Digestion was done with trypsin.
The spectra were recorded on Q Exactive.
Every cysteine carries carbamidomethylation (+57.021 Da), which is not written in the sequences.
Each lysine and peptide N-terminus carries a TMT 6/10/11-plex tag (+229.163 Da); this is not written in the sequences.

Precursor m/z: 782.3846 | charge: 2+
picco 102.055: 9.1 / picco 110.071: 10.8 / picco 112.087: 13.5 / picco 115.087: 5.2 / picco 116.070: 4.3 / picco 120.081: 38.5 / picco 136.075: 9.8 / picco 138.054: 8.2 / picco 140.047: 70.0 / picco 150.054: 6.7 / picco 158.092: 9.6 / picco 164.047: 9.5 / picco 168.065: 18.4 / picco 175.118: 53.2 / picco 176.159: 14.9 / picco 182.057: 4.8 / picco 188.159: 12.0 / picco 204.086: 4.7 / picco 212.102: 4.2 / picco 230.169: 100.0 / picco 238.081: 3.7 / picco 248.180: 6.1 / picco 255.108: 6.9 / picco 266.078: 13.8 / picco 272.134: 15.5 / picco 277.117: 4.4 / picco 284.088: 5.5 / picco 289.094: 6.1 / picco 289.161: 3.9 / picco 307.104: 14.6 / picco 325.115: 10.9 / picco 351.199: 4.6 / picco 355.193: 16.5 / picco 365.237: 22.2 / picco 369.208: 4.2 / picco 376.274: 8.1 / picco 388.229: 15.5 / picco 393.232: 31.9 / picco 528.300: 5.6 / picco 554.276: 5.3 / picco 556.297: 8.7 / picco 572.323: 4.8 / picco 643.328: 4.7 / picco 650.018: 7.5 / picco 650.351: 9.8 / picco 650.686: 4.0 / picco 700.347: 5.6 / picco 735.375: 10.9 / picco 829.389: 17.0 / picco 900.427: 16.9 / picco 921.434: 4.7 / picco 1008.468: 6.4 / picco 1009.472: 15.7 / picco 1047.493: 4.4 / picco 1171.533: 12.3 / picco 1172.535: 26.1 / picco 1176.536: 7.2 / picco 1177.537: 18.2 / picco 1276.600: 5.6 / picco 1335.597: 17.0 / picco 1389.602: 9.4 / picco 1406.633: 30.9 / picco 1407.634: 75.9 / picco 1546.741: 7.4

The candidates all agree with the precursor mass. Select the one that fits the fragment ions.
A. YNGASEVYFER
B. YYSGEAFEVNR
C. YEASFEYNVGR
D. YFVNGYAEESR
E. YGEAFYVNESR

Pick B, YYSGEAFEVNR.

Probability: 0.99
Fragment ions:
mz,ion
230.169,whole tag
175.118,y_1
120.081,imm. F
393.232,b_1
365.237,a_1
829.389,b_5
900.427,b_6
388.229,y_3
272.134,y_2-NH3
112.087,imm. R-NH3
1171.533,y_10
735.375,y_6
136.075,imm. Y
158.092,y_1-NH3
102.055,imm. E
556.297,b_2
1176.536,b_8
1008.468,y_9
528.300,a_2
700.347,b_4
643.328,b_3
921.434,y_8
1047.493,b_7
289.161,y_2